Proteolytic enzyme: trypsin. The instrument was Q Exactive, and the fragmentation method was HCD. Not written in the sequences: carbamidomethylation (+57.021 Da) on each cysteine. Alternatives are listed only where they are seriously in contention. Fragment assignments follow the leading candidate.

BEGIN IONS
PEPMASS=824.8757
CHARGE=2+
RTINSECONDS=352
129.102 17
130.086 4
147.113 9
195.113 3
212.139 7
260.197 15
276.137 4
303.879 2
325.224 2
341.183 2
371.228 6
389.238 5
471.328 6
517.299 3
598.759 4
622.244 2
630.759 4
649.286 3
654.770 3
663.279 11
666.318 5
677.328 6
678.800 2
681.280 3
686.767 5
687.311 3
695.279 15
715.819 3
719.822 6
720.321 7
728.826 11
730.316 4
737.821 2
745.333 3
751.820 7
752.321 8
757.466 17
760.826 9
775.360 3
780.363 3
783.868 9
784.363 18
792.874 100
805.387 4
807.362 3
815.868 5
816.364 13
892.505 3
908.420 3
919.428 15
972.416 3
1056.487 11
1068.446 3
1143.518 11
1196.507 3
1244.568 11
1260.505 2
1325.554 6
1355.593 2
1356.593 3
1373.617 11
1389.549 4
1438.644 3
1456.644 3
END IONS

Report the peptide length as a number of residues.
It has 13 residues.

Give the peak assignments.
147.113 is y1 +K, 260.197 is y2 +L, 389.238 is y3 +E, 517.299 is y4 +Q, 677.328 is y5 +C, 805.387 is y6 +Q, 919.428 is y7 +N, 1056.487 is y8 +H, 1143.518 is y9 +S, 1244.568 is y10 +T, 1373.617 is y11 +E, 687.311 is y11^2, 760.826 is y12^2 +M[Oxidation], 276.137 is b2 +KM[Oxidation], 730.316 is b6, 972.416 is b8 +NQ, 1260.505 is b10 +CQ, 630.759 is b10^2, 1389.549 is b11 +E, 695.279 is b11^2, 751.820 is b12^2 +L, 129.102 is y1-H2O, 130.086 is y1-NH3, 371.228 is y3-H2O, 1355.593 is y11-H2O, 1356.593 is y11-NH3, 678.800 is y11-NH3^2, 1456.644 is y12-CH4SO, 728.826 is y12-CH4SO^2, 212.139 is b2-CH4SO, 341.183 is b3-CH4SO, 666.318 is b6-CH4SO, 780.363 is b7-CH4SO, 908.420 is b8-CH4SO, 1068.446 is b9-CH4SO, 1196.507 is b10-CH4SO, 622.244 is b10-NH3^2, 1325.554 is b11-CH4SO, 686.767 is b11-NH3^2, 1438.644 is b12-CH4SO, 792.874 is parent-CH4SO^2, 815.868 is parent-H2O^2, 816.364 is parent-NH3^2, 752.321 is b12^2 13C

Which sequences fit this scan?
* KM[Oxidation]ETSHNQCQELK - very strong, 99%

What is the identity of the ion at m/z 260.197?
The signal at m/z 260.197 corresponds to y2, namely the last 2 residues (LK), charge 1+.

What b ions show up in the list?
b2, b6, b8, b10, b11 and b12.